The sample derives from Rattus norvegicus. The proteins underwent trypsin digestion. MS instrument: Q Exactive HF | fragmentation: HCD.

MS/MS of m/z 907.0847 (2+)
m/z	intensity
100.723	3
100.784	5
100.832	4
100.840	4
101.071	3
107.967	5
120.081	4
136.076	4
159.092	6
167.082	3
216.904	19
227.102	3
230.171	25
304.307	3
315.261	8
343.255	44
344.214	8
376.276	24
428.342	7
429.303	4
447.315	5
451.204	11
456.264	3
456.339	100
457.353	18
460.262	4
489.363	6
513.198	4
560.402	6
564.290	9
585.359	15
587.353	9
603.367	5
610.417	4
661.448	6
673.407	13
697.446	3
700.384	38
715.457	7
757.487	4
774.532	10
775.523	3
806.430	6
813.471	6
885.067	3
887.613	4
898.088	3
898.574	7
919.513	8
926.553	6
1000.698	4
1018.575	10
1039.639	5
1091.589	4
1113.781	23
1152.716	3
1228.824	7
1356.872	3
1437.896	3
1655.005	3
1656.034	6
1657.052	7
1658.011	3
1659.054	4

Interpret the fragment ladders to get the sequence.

The precursor appears at m/z 907.0847 with charge 2+; its neutral mass is 1812.155 Da.

y-ion series, C-terminus onward, starting at 19.018 (water plus a proton):
y1 376.276: +357.258 = K(+229.16)
y2 489.363: +113.087 = L/I
y3 560.402: +71.039 = A
y4 661.448: +101.046 = T
y5 774.532: +113.084 = L/I
y6 887.613: +113.081 = L/I
y7 1000.698: +113.085 = L/I
y8 1113.781: +113.083 = L/I
y9 1228.824: +115.043 = a gap consistent with D
y10 1356.872: +128.048 = Q
Gap from the last y ion to MH+: 456.29 = a gap, perhaps A + R, or L/I + N, or Q + V, after taking off the terminal +229.16

b series read N-terminus first; origin at a proton (1.007):
b1 344.214: +343.207 = N with the terminal +229.16
b3 585.359: +241.145 = a gap, perhaps L/I + Q
b4 700.384: +115.025 = a gap consistent with D
b5 813.471: +113.087 = L/I
b6 926.553: +113.082 = L/I
b7 1039.639: +113.086 = L/I
b8 1152.716: +113.077 = L/I
b? 1437.896: +285.180 = a stretch of undetermined residues
Step from the final b ion to the whole peptide (MH+ - H2O): 357.26 = K(+229.16)

b 344.214 plus y 1356.872 differs from the neutral mass plus two protons by 113.08 = L/I

Result: (+229.16)-NLQ<115.025>LLLLTALK(+229.16), incomplete where a mass is shown. Leu and Ile weigh the same, so both are written L.

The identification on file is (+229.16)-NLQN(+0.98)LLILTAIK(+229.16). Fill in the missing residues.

N(+0.98) accounts for the 115.025 gap (calc. 115.027).
Calculated mass 1812.149 Da; observed 1812.155 Da.

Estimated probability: 99%
Peaks accounted for:
  376.28 y1
  489.36 y2
  560.40 y3
  661.45 y4
  774.53 y5
  887.61 y6
  1000.70 y7
  1113.78 y8
  1228.82 y9
  1356.87 y10
  344.21 b1
  585.36 b3
  700.38 b4
  813.47 b5
  926.55 b6
  1039.64 b7
  1152.72 b8
  1437.90 b11
  429.30 a2
  898.09 precursor-H2O++
  898.57 precursor-NH3++
  101.07 imm. Q
  230.17 whole tag